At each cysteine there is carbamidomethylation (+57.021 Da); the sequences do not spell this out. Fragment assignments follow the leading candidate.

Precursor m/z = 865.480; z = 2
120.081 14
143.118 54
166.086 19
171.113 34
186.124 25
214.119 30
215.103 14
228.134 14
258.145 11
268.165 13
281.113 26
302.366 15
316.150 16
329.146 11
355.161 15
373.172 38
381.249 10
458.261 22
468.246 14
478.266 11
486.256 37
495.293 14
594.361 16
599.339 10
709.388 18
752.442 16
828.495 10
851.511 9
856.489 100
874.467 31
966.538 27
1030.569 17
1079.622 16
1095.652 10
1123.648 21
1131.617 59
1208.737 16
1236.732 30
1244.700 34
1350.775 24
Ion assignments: 166.09 y1, 281.11 y2, 874.47 y8, 1030.57 y9, 1131.62 y10, 1244.70 y11, 171.11 b2, 258.15 b3, 373.17 b4, 486.26 b5, 599.34 b6, 856.49 b8, 1123.65 b11, 1236.73 b12, 1350.78 b13, 355.16 b4-18, 468.25 b5-18, 143.12 a2, 458.26 a5, 828.50 a8, 1095.65 a11, 1208.74 a12, 186.12 internal-NV-28, 214.12 internal-NV, 215.10 internal-VD, 228.13 internal-IN, 268.17 internal-PGL, 316.15 internal-ISD, 329.15 internal-NVD, 381.25 internal-PGLI, 495.29 internal-PGLIN, 594.36 internal-PGLINV, 120.08 immonium F
Top hit: GISDLITRPGLINVDF
Match confidence: very high, 99%
Elemental formula: C78H128N20O24
Share of listed intensity explained: 88%
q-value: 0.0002
From protein: Cell division protein FtsZ (ftsZ, A0A2S6EV62)
Location: 198-213
Residues the ladder does not order: G1-I2, P9-L11

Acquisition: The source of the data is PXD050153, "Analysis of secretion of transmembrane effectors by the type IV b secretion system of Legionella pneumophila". Sample from Legionella pneumophila. Cleaved with trypsin. MS instrument: Q Exactive | fragmentation: HCD.